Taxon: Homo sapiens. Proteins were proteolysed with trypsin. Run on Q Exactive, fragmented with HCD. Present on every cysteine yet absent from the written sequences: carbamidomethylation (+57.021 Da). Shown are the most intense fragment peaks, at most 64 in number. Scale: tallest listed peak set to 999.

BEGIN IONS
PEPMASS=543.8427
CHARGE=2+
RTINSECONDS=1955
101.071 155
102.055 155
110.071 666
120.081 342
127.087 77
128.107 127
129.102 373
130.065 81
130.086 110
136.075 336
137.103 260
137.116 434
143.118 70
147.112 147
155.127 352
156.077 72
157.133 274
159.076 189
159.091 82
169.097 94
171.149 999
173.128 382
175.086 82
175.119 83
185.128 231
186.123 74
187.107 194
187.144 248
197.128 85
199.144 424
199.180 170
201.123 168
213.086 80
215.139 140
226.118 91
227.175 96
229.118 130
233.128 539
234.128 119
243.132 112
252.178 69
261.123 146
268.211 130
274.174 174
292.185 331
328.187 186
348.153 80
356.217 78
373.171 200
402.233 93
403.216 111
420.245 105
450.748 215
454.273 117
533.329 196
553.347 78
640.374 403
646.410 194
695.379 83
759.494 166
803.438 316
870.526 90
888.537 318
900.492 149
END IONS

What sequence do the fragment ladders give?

For precursor m/z 543.8427 and charge 2+: neutral mass 1085.671 Da.

Stepping through the y ions from the C-terminus, beginning from water plus a proton (19.018):
y1 155.127: +136.109 = K(+8.01)
y2 292.185: +137.058 = H
y3 420.245: +128.060 = Q
y4 533.329: +113.084 = L/I
y5 646.410: +113.081 = L/I
y6 759.494: +113.084 = L/I
y7 888.537: +129.043 = E
Last y ion to MH+: 198.14 = maybe V + V

Series: b; read from: N-terminus; start: a proton (1.007):
b2 199.144: +198.137 = maybe V + V
b3 328.187: +129.043 = E

Putting the steps together: [gap 198.137]ELLLQHK(+8.01). This is not a full sequence. L is written for L/I.

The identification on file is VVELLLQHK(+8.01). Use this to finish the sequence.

The gap of 198.137 is VV, calculated 198.137.
The whole peptide comes to 1085.669 Da, against 1085.671 measured.

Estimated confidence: 99%
Fragment ions: 171.149: a2, 110.071: H immonium, 137.116: y1-H2O, 199.144: b2, 155.127: y1, 292.185: y2, 888.537: y7, 533.329: y4, 646.410: y5, 328.187: b3, 274.174: y2-H2O, 759.494: y6, 101.071: Q immonium, 102.055: E immonium, 403.216: y3-NH3, 420.245: y3, 402.233: y3-H2O, 870.526: y7-H2O, 356.217: internal-ELL